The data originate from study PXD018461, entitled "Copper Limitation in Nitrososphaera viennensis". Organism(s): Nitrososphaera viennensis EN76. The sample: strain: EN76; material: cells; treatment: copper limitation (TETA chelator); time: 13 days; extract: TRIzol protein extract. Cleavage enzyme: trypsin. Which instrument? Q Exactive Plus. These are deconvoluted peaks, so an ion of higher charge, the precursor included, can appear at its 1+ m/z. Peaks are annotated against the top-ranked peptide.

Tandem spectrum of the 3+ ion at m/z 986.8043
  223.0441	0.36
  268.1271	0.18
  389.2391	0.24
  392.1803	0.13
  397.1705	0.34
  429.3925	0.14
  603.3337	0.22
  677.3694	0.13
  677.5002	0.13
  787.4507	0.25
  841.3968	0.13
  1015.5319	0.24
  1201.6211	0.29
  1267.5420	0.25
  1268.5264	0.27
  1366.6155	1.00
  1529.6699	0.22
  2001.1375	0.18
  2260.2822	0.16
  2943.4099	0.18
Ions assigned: 268.1271: b3-H2O | 389.2391: y3 | 392.1803: internal YLD | 397.1705: b4-H2O | 603.3337: y5 | 787.4507: y7 | 1015.5319: y9 | 1201.6211: y10 | 1267.5420: b12 | 1366.6155: b13 | 1529.6699: b14
Assignment: (ac)-AATELDDGSHEVVYLDWNNALDVLEK - good
Mass error: -0.7 ppm; Share of listed intensity explained: 67%; Bonds covered: 8 of 25; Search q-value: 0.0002; Source protein: Putative NorQ like ATPase (NVIE_017710, A0A060HLD6); Species: Nitrososphaera viennensis; Neutral mass: 2957.391 Da; Order not fixed by the main ion series: A1-V12, L15-D16, A20-L21, D22-V23, L24-K26